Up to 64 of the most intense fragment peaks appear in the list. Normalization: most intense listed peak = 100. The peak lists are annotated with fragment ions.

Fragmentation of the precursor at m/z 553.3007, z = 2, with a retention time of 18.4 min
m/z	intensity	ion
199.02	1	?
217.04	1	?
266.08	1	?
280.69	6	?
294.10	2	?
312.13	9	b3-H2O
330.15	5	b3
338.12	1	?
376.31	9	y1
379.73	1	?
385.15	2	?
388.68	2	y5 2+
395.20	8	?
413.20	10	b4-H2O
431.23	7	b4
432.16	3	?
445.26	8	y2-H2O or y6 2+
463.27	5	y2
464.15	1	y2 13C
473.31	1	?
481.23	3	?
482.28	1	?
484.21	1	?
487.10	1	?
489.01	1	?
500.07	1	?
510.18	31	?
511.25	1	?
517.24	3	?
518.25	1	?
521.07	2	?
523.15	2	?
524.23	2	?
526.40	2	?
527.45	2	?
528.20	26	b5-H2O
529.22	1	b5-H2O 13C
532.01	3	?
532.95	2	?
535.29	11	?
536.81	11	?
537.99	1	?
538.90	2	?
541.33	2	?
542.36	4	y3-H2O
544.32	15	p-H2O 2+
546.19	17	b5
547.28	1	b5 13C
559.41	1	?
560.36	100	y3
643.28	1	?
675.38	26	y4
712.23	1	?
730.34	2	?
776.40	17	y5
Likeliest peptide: ESLTDPSK[TMT6plex] [99%]
PTMs: a TMT 6/10/11-plex tag on K8
Intensity explained: 68%
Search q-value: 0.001
Order taken from the database: E1-L3

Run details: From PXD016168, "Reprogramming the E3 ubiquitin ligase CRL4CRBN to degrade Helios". organism=Homo sapiens. enzyme=trypsin. Instrument: Orbitrap Fusion Lumos (fragmentation by CID). Low-resolution MS/MS; allow 0.5 m/z on fragment masses.